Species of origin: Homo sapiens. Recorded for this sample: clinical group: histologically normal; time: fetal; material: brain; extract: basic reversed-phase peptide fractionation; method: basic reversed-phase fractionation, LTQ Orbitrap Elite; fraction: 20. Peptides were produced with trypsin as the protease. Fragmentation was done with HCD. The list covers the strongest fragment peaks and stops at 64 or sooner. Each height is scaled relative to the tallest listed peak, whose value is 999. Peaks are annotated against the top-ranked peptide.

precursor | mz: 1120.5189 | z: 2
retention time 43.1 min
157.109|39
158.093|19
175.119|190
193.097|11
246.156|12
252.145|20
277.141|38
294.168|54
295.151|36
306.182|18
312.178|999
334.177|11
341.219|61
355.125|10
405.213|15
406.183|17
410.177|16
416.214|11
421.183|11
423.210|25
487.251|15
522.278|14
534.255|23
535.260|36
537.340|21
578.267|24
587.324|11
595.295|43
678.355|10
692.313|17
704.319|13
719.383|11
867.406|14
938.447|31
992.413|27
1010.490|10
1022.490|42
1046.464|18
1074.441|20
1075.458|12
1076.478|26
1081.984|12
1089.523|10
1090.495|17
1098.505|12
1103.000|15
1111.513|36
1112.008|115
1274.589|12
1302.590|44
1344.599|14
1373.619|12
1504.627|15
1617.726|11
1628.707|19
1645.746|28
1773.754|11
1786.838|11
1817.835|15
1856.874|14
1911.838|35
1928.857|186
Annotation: 175.119 -> y1, 312.178 -> y2, 595.295 -> y5, 867.406 -> y8, 938.447 -> y9, 1344.599 -> y12, 1504.627 -> y13, 1617.726 -> y14, 1817.835 -> y16, 294.168 -> b2, 423.210 -> b3, 522.278 -> b4, 1010.490 -> b8, 1302.590 -> b10, 1373.619 -> b11, 1645.746 -> b14, 1928.857 -> b17, 157.109 -> y1-H2O, 158.093 -> y1-NH3, 295.151 -> y2-NH3, 410.177 -> y3-NH3, 578.267 -> y5-NH3, 692.313 -> y6-NH3, 277.141 -> b2-NH3, 406.183 -> b3-NH3, 719.383 -> b6-NH3, 1628.707 -> b14-NH3, 1911.838 -> b17-NH3, 1274.589 -> a10, 1111.513 -> p-H2O++, 1112.008 -> p-NH3++, 421.183 -> internal PADH
Peptide call: RHEVTIC(cam)NYEASANPADHR
Certainty: near certain
Modifications: carbamidomethylation on C7; Theoretical neutral mass: 2239.0189 Da; Error: +2.0 ppm; Share of listed intensity explained: 80%; Species: Homo sapiens; Observed mass: 2239.023 Da; Residues the ladder does not order: R1-H2, Y9-E10, S12-N14, P15-D17